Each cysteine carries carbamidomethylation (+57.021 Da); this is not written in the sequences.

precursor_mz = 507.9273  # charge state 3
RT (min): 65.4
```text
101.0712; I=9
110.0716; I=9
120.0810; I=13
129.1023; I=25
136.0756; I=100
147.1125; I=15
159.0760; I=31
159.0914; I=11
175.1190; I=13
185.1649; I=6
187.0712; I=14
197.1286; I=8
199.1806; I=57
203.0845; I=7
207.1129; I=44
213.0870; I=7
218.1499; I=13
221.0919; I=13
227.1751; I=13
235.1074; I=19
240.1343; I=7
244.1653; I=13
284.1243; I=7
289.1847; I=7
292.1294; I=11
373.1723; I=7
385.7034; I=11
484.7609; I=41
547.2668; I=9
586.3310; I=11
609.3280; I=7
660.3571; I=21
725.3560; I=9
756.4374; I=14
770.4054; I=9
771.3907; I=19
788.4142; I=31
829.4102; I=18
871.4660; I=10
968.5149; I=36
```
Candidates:
- YAYGVPDAVGREPK: very high
PTMs: none
Molecular formula: C69H104N18O21
Theoretical neutral mass: 1520.7623 Da
Error: -1.5 ppm
Matched intensity: 58%
From protein: Phytanoyl-CoA dioxygenase (DPMN_145385, A0A9D4F5X2)
Residues: 63-76
Neutral mass: 1520.760 Da
Peak annotations:
y1	147.1125
y2	244.1653
y5	586.3310
y7	756.4374
y8	871.4660
y9	968.5149
y9(2+)	484.7609
b2	235.1074
y1-18	129.1023
a2	207.1129
int. DA-28	159.0760
int. DA	187.0712
int. VP	197.1286
int. PD	213.0870
int. YG	221.0919
int. PDA	284.1243
int. AYG	292.1294
immonium Y	136.0756

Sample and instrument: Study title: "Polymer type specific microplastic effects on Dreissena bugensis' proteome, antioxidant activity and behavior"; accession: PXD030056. The sample was prepared from Dreissena rostriformis bugensis. The sample: material: digestive gland. Proteolysis was carried out with trypsin. The mass spectrometer was Q Exactive HF-X.